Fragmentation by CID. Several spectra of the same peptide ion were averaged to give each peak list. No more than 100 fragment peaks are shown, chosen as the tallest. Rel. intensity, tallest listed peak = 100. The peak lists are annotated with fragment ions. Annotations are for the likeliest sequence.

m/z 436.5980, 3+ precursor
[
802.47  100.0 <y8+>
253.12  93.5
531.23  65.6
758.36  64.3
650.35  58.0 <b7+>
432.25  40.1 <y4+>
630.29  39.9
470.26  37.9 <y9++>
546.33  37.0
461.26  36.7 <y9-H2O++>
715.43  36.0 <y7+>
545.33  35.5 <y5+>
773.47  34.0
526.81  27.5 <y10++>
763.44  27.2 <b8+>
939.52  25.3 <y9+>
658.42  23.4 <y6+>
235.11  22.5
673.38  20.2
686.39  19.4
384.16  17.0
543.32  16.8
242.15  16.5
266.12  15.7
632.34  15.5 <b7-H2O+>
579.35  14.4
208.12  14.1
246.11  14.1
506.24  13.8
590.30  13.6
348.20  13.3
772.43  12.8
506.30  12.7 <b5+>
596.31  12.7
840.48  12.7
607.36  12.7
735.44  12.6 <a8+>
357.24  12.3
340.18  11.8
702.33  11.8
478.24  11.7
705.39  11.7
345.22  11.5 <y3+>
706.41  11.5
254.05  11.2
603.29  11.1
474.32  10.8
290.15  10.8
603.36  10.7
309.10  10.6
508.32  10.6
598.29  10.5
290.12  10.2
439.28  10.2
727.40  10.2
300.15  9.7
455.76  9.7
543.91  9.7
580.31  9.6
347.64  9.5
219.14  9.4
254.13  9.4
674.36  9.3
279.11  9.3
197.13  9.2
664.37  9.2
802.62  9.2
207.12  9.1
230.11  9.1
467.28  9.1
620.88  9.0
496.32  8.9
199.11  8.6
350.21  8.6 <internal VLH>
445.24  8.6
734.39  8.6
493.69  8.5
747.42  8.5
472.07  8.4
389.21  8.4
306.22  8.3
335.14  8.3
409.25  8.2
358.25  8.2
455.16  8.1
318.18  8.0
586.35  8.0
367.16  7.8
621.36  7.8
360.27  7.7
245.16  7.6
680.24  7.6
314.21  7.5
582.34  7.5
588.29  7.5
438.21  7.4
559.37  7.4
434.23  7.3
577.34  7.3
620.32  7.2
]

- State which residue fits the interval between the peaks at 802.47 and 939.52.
  The distance between the peaks is 137.05, which fits the residue mass of histidine (H), 137.06.

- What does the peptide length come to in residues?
  A total of 13 residues.

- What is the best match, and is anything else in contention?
  1. GVVLHSGILSGIR [almost certain, 99%]